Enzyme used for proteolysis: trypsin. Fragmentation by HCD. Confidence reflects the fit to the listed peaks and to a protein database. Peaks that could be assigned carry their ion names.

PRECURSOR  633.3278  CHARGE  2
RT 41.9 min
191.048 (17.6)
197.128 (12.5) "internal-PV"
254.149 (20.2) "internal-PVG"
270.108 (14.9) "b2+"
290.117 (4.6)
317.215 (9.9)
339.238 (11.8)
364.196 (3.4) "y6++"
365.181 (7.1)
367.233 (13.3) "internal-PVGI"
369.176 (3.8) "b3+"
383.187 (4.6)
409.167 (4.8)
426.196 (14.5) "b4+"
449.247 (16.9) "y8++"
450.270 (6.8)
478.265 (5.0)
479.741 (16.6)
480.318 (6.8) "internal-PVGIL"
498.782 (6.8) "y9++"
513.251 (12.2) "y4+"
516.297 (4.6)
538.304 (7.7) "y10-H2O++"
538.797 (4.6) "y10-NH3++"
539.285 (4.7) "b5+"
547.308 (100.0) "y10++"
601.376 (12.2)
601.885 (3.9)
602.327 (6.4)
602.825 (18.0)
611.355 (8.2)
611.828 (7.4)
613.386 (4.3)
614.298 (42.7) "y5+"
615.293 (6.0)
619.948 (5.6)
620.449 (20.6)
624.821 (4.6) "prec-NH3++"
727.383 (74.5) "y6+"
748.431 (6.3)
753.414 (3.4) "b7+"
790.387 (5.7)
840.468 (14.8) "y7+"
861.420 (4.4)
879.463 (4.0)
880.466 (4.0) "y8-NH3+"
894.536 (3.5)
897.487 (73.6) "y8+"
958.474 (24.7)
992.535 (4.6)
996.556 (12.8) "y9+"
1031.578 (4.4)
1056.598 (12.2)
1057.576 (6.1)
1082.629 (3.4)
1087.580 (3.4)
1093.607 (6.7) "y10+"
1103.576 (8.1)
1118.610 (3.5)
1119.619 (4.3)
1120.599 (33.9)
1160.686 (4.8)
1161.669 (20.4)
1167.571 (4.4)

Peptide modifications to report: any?
The answer is yes: carbamylation on the N-terminus.

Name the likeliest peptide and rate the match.
[Carbamyl]-EPVGILTSNHR [0.90]